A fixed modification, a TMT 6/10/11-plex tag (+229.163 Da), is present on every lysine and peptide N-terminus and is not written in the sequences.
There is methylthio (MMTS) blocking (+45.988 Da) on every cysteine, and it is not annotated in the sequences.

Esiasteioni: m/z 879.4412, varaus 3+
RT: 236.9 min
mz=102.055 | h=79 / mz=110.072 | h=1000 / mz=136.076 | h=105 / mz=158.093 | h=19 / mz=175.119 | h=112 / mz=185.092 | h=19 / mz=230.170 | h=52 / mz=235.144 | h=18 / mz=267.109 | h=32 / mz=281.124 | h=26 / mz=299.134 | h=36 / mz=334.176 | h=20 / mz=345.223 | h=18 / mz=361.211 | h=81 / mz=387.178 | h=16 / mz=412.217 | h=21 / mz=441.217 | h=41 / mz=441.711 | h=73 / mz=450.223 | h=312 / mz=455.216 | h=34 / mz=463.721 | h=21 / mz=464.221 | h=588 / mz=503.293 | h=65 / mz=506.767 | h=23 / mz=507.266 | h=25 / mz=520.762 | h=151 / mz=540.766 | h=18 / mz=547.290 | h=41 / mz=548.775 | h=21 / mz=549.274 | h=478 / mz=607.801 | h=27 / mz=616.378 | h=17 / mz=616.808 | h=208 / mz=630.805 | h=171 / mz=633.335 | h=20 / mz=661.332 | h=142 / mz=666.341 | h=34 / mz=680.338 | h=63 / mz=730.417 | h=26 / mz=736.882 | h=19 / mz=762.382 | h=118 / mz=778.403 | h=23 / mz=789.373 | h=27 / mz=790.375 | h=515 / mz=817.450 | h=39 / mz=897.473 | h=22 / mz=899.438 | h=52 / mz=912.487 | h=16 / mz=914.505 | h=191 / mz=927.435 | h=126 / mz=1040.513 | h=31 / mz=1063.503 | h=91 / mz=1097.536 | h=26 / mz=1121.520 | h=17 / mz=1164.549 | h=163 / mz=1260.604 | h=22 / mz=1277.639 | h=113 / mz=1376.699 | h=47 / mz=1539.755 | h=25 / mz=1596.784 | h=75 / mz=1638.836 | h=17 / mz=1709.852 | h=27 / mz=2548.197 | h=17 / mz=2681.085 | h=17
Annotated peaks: 175.119 (y1+ +R), 345.223 (y3+ +GL), 503.293 (y5+ +GT), 616.378 (y6+ +L), 730.417 (y7+ +N), 817.450 (y8+ +S), 914.505 (y9+ +P), 1063.503 (y10+ +C), 1164.549 (y11+ +T), 1277.639 (y12+ +L), 1376.699 (y13+ +V), 1539.755 (y14+ +Y), 1596.784 (y15+ +G), 361.211 (b1+ +M), 547.290 (b2+ +W), 661.332 (b3+ +N), 790.375 (b4+ +E), 927.435 (b5+ +H), 464.221 (b5++), 1040.513 (b6+ +L), 520.762 (b6++), 1097.536 (b7+ +G), 549.274 (b7++), 1260.604 (b8+ +Y), 630.805 (b8++), 680.338 (b9++ +V), 736.882 (b10++ +L), 158.093 (y1-NH3+), 897.473 (y9-NH3+), 455.216 (b5-H2O++), 540.766 (b7-NH3++), 778.403 (b11-H2O++), 633.335 (a3+), 762.382 (a4+), 899.438 (a5+), 185.092 (internal PS), 267.109 (internal EH), 281.124 (internal PSN-H2O), 299.134 (internal PSN), 334.176 (internal LGY), 412.217 (internal PSNL), 102.055 (E immonium), 110.072 (H immonium), 136.076 (Y immonium), 230.170 (intact tag)
Interpretation: MWNEHLGYVLTCPSNLGTGLR, probability 0.99
Molecular formula: C113[13C]4H183N30[15N]O32S3
Monoisotopic mass: 2635.2912 Da
Mass error: +4.0 ppm
Intensity explained: 84%
Backbone bonds with an ion: 18 of 20
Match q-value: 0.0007
Protein's organism: Oryctolagus cuniculus
Precursor neutral mass: 2635.302 Da
Peptide ends: one end was not made by the enzyme
Residues the ladder does not order: G17-T18, G19-L20

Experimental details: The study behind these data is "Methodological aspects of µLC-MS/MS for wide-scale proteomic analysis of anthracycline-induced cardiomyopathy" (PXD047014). Taxon: Oryctolagus cuniculus. Sample details: strain: New Zealand White; material: left ventricular myocardium; tmt channels: daunorubicin-treated and saline control, 3 animals each. The protease here was trypsin. Spectra were recorded on Q Exactive using HCD fragmentation.